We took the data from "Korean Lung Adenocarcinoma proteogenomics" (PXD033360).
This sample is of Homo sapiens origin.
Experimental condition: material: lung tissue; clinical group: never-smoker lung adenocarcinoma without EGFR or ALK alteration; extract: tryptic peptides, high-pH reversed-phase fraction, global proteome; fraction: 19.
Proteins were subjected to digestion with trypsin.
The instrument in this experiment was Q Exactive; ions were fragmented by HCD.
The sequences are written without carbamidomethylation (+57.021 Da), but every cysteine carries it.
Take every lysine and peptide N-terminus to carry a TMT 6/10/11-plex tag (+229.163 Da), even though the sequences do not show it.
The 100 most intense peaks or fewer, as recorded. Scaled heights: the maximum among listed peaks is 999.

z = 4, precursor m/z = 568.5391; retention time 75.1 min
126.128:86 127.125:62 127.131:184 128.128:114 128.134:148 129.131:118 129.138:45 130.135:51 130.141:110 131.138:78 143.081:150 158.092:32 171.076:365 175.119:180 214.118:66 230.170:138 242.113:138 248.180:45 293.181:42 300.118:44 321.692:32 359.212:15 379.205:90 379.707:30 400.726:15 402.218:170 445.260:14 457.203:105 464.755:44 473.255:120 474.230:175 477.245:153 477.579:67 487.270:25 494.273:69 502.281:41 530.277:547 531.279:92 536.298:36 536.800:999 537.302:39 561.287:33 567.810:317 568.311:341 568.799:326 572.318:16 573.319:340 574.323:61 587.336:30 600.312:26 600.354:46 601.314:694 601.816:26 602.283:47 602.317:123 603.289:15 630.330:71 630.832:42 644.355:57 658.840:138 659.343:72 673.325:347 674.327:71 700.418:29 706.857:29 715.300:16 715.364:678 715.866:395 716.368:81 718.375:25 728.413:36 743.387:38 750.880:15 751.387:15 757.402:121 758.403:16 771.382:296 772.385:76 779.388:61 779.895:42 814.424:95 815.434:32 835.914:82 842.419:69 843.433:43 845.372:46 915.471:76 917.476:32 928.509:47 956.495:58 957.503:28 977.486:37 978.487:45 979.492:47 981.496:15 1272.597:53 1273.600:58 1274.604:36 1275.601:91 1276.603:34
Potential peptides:
1) GDAGAP[Oxidation]GAP[Oxidation]GGKGDAGAP[Oxidation]GER, 75%
Ions assigned: 126.128 is tag reporter, 127.125 is tag reporter, 127.131 is tag reporter, 128.128 is tag reporter, 128.134 is tag reporter, 129.131 is tag reporter, 129.138 is tag reporter, 130.135 is tag reporter, 130.141 is tag reporter, 131.138 is tag reporter, 143.081 is internal-P[Oxidation]G-CO, 158.092 is y1-NH3, 171.076 is internal-P[Oxidation]G, 175.119 is y1, 230.170 is whole tag, 242.113 is internal-GAP[Oxidation], 300.118 is internal-P[Oxidation]GE, 402.218 is b2, 445.260 is a3, 457.203 is y4-NH3, 473.255 is b3, 474.230 is y4, 477.245 is y13 3+, 477.579 is y13 3+ M+1, 502.281 is a4, 530.277 is b4, 531.279 is b4 M+1, 573.319 is a5, 574.323 is a5 M+1, 587.336 is internal-GKGD, 601.314 is b5, 602.283 is y6, 602.317 is b5 M+1, 603.289 is y6 M+1, 630.330 is y11 2+, 630.832 is y11 2+ M+1, 658.840 is y12 2+, 659.343 is y12 2+ M+1, 673.325 is y7, 674.327 is y7 M+1, 706.857 is y13-NH3 2+, 715.364 is y13 2+, 715.866 is y13 2+ M+1, 716.368 is y13 2+ M+2, 743.387 is a7, 750.880 is y14 2+, 751.387 is y14 2+ M+1, 757.402 is internal-P[Oxidation]GGKGD, 758.403 is internal-P[Oxidation]GGKGD M+1, 771.382 is b7, 772.385 is b7 M+1, 779.388 is y15 2+, 779.895 is y15 2+ M+1, 814.424 is a8, 815.434 is a8 M+1, 835.914 is y16 2+, 842.419 is b8, 845.372 is y9